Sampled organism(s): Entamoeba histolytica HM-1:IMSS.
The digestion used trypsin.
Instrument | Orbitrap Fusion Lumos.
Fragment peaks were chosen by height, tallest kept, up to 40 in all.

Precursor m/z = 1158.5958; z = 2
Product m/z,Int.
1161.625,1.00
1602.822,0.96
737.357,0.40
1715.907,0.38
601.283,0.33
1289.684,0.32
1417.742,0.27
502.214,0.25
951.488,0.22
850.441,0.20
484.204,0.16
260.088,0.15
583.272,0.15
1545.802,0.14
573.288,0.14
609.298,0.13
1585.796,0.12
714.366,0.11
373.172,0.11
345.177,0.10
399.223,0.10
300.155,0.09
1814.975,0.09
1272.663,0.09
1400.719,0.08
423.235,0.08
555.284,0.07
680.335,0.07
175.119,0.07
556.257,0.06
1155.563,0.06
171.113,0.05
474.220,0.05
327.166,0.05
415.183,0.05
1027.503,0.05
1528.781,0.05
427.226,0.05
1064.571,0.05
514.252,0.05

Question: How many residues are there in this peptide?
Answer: It contains 22 residues.

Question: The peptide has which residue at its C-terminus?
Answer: R, arginine.

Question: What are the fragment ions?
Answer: 175.119 y1; 423.235 y3; 609.298 y5; 680.335 y6; 737.357 y7; 850.441 y8; 951.488 y9; 1064.571 y10; 1161.625 y11; 1289.684 y12; 1417.742 y13; 1545.802 y14; 1602.822 y15; 1715.907 y16; 1814.975 y17; 260.088 b3; 373.172 b4; 502.214 b5; 601.283 b6; 714.366 b7; 1027.503 b10; 1155.563 b11; 1272.663 y12-NH3; 1400.719 y13-NH3; 1528.781 y14-NH3; 1585.796 y15-NH3; 484.204 b5-H2O; 583.272 b6-H2O; 345.177 a4; 474.220 a5; 573.288 a6; 171.113 int(GL); 300.155 int(GLE); 399.223 int(GLEV); 415.183 int(DGLE)

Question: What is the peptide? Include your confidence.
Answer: SDGLEVIGQQQPLTLGAGEFTR
Estimated confidence: firm
Competing matches: nothing close

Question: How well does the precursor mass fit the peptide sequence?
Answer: Theoretical m/z = 1158.5951, thus error = +0.6 ppm.

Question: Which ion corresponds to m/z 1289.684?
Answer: You are looking at y12 at m/z 1289.684, which corresponds to the last 12 residues (QPLTLGAGEFTR), charge 1+.